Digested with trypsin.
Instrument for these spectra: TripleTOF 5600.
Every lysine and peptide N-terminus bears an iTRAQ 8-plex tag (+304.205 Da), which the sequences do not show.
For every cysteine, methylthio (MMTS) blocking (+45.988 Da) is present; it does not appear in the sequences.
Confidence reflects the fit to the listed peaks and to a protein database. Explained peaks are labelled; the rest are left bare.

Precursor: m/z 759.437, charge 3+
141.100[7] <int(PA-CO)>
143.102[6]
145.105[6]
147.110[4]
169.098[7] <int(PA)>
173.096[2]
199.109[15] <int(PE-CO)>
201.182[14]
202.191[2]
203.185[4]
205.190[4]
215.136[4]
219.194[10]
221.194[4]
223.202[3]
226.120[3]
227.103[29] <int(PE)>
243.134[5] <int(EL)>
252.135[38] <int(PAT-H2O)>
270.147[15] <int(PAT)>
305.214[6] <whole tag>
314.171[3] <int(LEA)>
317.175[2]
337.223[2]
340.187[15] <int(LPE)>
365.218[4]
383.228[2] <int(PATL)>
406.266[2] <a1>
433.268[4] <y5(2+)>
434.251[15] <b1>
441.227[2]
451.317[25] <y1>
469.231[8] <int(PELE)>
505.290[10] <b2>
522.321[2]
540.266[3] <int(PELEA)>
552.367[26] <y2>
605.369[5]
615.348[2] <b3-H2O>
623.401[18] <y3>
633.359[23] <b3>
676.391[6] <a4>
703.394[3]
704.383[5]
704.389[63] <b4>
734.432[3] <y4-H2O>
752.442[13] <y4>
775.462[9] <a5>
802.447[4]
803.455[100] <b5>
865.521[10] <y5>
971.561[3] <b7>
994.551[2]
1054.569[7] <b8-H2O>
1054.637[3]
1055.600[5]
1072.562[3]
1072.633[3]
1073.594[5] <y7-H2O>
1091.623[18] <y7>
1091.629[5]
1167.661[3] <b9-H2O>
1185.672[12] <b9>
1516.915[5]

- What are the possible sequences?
  #1 EAQAVPATLPELEATK [99%]

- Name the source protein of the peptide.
  Plectin (PLEC, Q15149), residues 1251 to 1266.

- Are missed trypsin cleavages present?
  No.